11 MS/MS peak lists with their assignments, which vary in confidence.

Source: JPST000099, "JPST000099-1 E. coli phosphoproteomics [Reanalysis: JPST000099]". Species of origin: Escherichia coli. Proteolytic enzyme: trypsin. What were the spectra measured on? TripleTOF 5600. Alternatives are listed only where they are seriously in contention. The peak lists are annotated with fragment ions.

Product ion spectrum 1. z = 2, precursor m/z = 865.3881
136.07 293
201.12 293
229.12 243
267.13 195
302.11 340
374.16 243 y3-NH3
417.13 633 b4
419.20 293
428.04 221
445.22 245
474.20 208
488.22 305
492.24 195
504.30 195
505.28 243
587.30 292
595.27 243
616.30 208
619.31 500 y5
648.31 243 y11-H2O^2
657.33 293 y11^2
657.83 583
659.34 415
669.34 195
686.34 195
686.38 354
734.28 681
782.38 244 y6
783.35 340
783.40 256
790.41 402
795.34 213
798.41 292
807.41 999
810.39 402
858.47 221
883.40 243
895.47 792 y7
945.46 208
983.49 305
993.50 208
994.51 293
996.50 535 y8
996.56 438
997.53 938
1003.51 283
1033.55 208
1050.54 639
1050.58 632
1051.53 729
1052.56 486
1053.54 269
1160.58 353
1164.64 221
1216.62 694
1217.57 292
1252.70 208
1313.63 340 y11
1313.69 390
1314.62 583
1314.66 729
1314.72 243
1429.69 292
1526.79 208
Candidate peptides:
1. DGEDPGYTLYDLSER (90%)
Elemental formula: C74H108N18O30; Calculated mass: 1728.7479 Da; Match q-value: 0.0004

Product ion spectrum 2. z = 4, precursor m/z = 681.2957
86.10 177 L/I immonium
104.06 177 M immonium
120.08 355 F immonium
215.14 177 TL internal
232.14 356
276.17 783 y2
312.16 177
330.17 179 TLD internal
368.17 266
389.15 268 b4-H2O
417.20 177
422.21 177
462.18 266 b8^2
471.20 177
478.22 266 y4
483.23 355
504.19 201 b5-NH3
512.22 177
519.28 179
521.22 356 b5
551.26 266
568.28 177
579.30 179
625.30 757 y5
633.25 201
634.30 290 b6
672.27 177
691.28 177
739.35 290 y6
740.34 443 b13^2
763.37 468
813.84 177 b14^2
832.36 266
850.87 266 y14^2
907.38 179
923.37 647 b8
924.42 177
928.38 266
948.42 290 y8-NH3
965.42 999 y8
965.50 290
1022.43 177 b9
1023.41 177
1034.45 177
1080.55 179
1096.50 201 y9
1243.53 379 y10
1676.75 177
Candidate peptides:
1. DPHGNIEC[Carbamidomethyl]VQTLDM[Oxidation]MPENFSDTR (65%)
2. DPHGNIEC[Carbamidomethyl]VQTLDMM[Oxidation]PENFSDTR (25%)

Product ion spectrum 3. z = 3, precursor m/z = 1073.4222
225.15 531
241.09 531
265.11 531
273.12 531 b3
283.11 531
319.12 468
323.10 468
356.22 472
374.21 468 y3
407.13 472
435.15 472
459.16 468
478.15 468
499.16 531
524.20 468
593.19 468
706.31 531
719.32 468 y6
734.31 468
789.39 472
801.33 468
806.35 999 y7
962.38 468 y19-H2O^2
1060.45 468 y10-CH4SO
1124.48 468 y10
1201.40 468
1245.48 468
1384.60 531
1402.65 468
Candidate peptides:
1. NASNDGSEGM[Oxidation]LGAGTGMDANGGNGNM[Oxidation]SSEEQAR (20%)
2. NASNDGSEGMLGAGTGM[Oxidation]DANGGNGNM[Oxidation]SSEEQAR (20%)
3. NASNDGSEGM[Oxidation]LGAGTGM[Oxidation]DANGGNGNMSSEEQAR (20%)

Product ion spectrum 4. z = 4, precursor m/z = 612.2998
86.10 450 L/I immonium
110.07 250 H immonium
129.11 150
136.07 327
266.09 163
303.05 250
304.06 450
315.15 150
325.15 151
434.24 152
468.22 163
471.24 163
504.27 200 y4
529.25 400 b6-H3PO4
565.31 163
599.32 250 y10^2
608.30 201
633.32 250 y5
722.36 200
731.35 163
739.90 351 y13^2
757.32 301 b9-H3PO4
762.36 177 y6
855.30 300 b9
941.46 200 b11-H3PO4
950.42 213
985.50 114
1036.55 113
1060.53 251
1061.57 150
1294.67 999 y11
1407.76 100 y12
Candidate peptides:
1. MGS[Phospho]TGIGNGIAIPHGKLEEDTLR (65%)
2. MGST[Phospho]GIGNGIAIPHGKLEEDTLR (25%)

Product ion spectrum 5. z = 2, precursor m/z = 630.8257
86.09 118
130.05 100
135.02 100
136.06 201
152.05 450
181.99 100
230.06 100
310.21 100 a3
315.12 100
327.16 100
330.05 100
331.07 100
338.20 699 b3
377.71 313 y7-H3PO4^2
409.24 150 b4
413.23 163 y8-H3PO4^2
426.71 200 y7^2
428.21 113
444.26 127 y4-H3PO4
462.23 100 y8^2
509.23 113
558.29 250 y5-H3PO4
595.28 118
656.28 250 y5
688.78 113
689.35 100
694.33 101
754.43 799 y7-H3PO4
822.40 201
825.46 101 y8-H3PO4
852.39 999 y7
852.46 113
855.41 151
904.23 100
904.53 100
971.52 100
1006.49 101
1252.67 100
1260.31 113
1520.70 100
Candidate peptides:
1. [Gln->pyro-Glu]-QLLAPVNSIS[Phospho]R (70%)
2. [Gln->pyro-Glu]-QLLAPVNS[Phospho]ISR (20%)

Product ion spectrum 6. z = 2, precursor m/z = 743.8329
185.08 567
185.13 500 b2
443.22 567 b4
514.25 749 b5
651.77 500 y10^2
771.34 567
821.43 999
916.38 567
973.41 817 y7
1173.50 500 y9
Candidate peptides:
1. ALEEANM[Oxidation]KLES[Phospho]R (90%)
Elemental formula: C57H100N17O25PS; Calculated mass: 1485.6535 Da; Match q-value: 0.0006

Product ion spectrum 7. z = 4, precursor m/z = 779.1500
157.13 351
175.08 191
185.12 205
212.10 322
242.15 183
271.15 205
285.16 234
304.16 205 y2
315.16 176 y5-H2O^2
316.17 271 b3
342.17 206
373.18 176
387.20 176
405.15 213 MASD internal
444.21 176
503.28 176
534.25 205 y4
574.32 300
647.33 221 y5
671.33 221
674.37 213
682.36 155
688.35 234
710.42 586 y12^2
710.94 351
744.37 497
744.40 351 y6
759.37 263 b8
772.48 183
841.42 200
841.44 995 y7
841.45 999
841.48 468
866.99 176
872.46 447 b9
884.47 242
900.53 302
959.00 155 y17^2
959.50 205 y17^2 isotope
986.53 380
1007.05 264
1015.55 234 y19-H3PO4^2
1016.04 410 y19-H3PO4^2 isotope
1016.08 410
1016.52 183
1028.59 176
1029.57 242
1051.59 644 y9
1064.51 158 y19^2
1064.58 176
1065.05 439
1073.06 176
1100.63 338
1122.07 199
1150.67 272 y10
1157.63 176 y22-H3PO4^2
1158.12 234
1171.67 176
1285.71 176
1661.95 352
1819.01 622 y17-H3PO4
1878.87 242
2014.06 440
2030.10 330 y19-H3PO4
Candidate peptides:
1. AIMASDLGLNPNS[Phospho]AGSDIRVPLPPLTEER (55%)
2. AIMASDLGLNPNSAGS[Phospho]DIRVPLPPLTEER (35%)

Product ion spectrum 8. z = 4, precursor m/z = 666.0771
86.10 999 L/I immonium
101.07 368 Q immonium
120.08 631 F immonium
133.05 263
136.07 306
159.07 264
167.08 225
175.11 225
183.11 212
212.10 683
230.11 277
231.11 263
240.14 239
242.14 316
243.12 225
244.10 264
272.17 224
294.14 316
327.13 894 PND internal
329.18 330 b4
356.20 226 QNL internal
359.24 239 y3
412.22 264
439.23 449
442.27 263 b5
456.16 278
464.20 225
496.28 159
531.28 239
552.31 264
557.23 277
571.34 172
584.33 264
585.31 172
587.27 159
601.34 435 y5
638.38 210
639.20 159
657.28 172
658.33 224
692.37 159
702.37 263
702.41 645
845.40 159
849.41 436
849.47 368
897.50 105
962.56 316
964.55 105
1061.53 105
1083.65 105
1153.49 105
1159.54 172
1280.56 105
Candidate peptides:
1. LTGGLQLPNDETGDC[Carbamidomethyl]QLFTQNLAR (60%)

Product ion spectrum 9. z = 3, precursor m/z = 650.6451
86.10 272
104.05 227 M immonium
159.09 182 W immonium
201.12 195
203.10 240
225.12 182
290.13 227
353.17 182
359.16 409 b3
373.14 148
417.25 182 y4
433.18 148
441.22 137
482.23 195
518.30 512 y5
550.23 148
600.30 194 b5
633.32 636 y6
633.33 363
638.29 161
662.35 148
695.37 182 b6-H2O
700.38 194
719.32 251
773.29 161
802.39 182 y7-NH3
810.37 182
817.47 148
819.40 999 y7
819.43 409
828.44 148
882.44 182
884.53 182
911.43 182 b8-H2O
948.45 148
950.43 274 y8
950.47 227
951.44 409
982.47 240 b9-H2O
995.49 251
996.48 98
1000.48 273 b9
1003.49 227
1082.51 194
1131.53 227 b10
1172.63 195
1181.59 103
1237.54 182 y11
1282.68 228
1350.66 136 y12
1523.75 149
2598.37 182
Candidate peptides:
1. TEQLQLDTAMWDTAQAK (99%)
Elemental formula: C83H132N22O30S; Calculated mass: 1948.9200 Da; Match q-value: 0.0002

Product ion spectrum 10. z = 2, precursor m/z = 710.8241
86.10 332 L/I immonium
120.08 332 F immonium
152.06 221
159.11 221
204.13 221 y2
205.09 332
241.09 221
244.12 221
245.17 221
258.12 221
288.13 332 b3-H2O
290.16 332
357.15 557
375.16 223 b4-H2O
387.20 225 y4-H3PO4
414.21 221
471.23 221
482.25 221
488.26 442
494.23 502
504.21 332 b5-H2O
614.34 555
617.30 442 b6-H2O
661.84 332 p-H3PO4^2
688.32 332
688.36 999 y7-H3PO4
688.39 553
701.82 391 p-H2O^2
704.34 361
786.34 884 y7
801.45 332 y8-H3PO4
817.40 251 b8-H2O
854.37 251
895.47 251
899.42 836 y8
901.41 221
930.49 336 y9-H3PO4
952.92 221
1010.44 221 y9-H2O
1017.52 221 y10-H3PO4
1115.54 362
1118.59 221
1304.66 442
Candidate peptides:
1. GFTSEITVTS[Phospho]NGK (90%)
2. GFTSEITVT[Phospho]SNGK (5%)
Elemental formula: C57H94N15O25P; Calculated mass: 1419.6283 Da

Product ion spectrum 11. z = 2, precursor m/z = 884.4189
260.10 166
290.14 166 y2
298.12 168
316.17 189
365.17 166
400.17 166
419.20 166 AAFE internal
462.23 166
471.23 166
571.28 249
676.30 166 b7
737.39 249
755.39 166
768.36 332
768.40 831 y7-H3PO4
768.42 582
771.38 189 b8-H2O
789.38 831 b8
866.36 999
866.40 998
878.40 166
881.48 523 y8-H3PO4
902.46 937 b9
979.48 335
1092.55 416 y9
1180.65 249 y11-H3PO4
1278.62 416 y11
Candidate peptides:
1. AAAFEGELIPAS[Phospho]QIDR (90%)
Elemental formula: C74H119N20O28P; Calculated mass: 1766.8240 Da; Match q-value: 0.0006